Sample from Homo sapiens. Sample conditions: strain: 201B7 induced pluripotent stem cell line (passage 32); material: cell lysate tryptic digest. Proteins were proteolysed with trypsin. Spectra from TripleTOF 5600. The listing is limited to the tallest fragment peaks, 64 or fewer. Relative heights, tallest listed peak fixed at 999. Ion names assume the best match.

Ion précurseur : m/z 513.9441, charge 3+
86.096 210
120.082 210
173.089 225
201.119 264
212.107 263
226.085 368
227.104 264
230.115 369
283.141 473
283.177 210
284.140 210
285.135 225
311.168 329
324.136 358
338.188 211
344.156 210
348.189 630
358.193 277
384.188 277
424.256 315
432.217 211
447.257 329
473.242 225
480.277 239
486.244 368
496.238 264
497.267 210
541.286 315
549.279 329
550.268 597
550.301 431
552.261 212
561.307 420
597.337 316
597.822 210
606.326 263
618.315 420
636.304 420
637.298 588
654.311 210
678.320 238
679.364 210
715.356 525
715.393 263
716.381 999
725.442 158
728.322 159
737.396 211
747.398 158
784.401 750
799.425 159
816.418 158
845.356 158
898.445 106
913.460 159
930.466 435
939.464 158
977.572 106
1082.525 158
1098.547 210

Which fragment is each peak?
* 348.189 = y4
* 447.257 = y5
* 561.307 = y6
* 618.315 = y7
* 358.193 = y8++
* 816.418 = y9
* 930.466 = y10
* 1098.547 = y12
* 606.326 = y13++
* 230.115 = b3
* 212.107 = b3-H2O
* 311.168 = b4-H2O
* 424.256 = b5-H2O
* 283.141 = int(PAN)
* 384.188 = int(PANT)
* 86.096 = Imm-L/I

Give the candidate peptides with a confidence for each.
GATVLPANTPGNVGSGK
Probability correct: 99%

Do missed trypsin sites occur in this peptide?
Zero missed sites.

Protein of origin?
Oxysterol-binding protein 1 (OSBP, P22059), residues 324 to 340.

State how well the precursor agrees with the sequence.
The theoretical m/z is 513.9424, which gives an error of +3.4 ppm.